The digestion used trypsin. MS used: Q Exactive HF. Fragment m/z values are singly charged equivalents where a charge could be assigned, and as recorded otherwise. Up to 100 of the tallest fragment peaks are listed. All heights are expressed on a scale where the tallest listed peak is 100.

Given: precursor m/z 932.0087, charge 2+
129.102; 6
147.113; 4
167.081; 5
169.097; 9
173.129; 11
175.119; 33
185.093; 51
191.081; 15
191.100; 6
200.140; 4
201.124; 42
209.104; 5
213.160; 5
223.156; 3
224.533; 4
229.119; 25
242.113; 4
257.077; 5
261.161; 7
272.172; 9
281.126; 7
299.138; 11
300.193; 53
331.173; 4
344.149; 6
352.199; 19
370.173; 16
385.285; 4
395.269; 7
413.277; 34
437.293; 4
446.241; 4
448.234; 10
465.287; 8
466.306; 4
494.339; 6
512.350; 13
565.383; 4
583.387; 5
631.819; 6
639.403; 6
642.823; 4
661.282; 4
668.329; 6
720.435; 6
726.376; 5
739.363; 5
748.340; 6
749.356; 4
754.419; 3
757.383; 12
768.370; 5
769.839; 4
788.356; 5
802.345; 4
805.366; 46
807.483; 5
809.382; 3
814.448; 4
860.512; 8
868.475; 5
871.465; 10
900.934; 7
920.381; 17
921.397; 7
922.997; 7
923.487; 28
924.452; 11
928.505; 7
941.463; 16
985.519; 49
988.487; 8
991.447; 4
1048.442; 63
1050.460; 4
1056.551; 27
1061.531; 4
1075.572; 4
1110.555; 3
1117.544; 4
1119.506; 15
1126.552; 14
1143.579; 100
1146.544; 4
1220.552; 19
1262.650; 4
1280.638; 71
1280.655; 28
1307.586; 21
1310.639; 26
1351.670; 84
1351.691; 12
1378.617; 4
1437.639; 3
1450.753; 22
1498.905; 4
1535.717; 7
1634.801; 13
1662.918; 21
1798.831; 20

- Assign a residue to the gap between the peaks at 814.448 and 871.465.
  Observed 57.017, residue mass 57.021, matched to glycine (G).

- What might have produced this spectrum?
  TVVLVAHSAGGGPASLAAER (0.99)

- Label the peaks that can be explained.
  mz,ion
1143.579,y13
1351.670,y15
1280.638,y14
300.193,b3
985.519,y11
201.124,b2
413.277,b4
175.119,y1
923.487,p-NH3(2+)
1056.551,y12
1450.753,y16
1662.918,y18
1126.552,y13-NH3
512.350,b5
173.129,a2
871.465,y9
169.097,internal PA
860.512,b9-H2O
928.505,y10
395.269,b4-H2O
922.997,p-H2O(2+)
494.339,b5-H2O
720.435,b7
631.819,y14-H2O(2+)
213.160,internal VL
209.104,internal AH
807.483,b8
583.387,b6
814.448,y8
446.241,y4
1262.650,y14-H2O
385.285,a4
565.383,b6-H2O

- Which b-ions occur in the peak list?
  b2, b3, b4, b5, b6, b7 and b8.

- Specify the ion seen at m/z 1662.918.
  m/z 1662.918 is y18: the last 18 residues (VLVAHSAGGGPASLAAER), charge 1+.